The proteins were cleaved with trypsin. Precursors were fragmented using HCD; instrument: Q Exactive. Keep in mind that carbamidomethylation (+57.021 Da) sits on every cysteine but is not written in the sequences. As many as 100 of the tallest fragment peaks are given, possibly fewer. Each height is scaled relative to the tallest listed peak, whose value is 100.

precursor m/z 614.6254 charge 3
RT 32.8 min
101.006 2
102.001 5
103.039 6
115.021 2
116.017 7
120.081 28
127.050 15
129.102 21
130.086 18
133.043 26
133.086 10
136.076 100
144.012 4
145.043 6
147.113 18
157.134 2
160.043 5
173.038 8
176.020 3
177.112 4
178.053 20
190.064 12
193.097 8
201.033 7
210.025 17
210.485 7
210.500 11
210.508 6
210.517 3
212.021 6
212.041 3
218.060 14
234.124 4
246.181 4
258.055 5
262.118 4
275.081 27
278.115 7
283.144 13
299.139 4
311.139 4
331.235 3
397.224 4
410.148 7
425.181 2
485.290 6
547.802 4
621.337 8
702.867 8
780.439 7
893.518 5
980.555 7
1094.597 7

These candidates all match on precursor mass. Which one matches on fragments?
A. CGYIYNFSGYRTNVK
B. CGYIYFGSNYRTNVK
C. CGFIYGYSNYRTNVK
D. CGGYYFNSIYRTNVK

CGGYYFNSIYRTNVK (D).

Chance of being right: 99%
Annotation: immonium Y = 136.076; immonium F = 120.081; b3 = 275.081; a1 = 133.043; y1-18 = 129.102; y1 = 147.113; y1-17 = 130.086; b2 = 218.060; internal YF-28 = 283.144; a2 = 190.064; y10^2+ = 621.337; y11^2+ = 702.867; y9 = 1094.597; y6 = 780.439; internal GGY = 278.115; y8 = 980.555; y7 = 893.518; y9^2+ = 547.802; y2 = 246.181; internal FN = 262.118; internal YF = 311.139; internal FN-28 = 234.124; internal YFN = 425.181